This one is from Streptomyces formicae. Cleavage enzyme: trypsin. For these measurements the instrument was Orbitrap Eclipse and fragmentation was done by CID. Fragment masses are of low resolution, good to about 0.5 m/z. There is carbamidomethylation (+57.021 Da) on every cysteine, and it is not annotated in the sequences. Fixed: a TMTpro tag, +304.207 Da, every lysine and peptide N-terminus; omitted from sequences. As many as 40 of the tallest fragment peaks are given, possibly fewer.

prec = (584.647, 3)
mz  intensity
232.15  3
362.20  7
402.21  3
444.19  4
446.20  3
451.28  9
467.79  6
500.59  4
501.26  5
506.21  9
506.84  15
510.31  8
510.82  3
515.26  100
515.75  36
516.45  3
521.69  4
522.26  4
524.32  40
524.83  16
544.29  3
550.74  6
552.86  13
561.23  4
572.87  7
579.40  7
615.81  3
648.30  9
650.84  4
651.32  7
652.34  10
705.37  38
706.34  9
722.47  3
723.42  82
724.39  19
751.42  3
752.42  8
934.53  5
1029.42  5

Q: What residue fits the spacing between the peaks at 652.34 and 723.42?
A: The difference is 71.08, which corresponds to alanine (A), residue mass 71.04.

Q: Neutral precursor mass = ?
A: 1750.919 Da [(m/z − 1.00728) × 3].

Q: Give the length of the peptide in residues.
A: 14 residues in total.

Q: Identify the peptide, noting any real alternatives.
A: SFLAPNIGSDVDGR (0.99)

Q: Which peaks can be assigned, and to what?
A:
232.15,y2
446.20,y4
506.21,y10-H2O++
515.26,y10++
524.32,b7++
550.74,y11++
552.86,b8++
561.23,y5
648.30,y6
652.34,b3
705.37,y7
706.34,y7 iso1
723.42,b4
724.39,b4 iso1
934.53,b6
1029.42,y10

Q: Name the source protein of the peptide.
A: Alpha-1,2-mannosidase (KY5_7375, A0A291QLQ2), residues 325 to 338.

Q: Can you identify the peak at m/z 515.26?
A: The peak at m/z 515.26 comes from y10++, that is, the last 10 residues (PNIGSDVDGR), charge 2+.

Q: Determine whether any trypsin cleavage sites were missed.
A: It has none.

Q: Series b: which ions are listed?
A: b3, b4, b6, b7 and b8.